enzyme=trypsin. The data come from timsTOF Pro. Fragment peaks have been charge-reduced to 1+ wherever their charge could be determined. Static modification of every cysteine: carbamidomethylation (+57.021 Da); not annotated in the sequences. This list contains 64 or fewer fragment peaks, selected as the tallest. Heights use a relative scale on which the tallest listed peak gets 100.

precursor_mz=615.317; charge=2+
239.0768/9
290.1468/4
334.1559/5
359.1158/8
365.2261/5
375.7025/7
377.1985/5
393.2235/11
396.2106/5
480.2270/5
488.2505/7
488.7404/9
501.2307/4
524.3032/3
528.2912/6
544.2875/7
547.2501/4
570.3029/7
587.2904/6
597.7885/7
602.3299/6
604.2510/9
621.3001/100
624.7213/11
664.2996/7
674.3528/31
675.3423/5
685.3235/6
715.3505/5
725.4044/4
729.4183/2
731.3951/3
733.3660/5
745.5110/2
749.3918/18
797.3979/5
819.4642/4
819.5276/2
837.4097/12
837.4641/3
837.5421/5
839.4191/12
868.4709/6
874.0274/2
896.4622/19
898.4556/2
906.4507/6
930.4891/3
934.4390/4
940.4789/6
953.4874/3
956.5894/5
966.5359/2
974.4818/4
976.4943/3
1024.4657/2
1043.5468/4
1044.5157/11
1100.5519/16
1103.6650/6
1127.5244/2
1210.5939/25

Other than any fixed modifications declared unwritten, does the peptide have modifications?
Modifications to report: none.

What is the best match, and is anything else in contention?
AAIHYGVIDDR (near certain)

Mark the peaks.
y2 +DR at 290.1468, y6 at 674.3528, y7 +Y at 837.4097, y8 +H at 974.4818, y9 2+ +I at 544.2875, b4 at 393.2235, b9 at 940.4789, y4-NH3 at 501.2307

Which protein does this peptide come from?
Cysteine-rich secretory protein LCCL domain-containing 2 (Crispld2, Q8BZQ2), residues 332 to 342.